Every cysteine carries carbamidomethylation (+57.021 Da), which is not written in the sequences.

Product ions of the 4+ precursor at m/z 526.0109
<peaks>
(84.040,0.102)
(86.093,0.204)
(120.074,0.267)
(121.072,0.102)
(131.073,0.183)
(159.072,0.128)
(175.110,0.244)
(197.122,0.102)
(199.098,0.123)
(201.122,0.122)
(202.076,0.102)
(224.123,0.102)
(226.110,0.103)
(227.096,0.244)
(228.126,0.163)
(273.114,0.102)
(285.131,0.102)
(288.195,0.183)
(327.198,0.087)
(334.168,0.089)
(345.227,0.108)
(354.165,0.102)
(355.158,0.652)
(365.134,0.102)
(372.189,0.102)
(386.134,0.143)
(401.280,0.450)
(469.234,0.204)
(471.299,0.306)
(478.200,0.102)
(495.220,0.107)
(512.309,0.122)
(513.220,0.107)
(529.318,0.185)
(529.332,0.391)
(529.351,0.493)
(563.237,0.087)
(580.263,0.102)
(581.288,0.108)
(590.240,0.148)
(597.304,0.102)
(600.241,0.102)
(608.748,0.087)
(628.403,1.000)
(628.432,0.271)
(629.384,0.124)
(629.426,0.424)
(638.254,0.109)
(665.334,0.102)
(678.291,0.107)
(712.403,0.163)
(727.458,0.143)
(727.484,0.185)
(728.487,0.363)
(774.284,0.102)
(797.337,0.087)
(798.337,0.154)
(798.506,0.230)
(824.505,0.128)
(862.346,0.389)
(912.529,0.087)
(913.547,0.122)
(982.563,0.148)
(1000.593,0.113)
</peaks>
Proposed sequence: GTPEQPQCGFSNAVVQILR (probable)
PTMs: only the fixed ones
Molecular formula: C90H145N27O29S
Bond coverage: 7 of 18
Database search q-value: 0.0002
Observed mass: 2100.014 Da
Assignments: 288.195 [y2] | 401.280 [y3] | 529.332 [y4] | 628.403 [y5] | 798.506 [y7] | 159.072 [b2] | 513.220 [b5] | 512.309 [y4-NH3] | 273.114 [int SNA] | 327.198 [int VVQ] | 355.158 [int PEQ] | 580.263 [int PEQPQ] | 86.093 [L/I immonium]

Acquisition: Source species: Homo sapiens. Sample details: strain: induced pluripotent stem cell line 606A1, passage 46; material: cell lysate. Proteolysis was carried out with trypsin. Instrument of acquisition: TripleTOF 5600.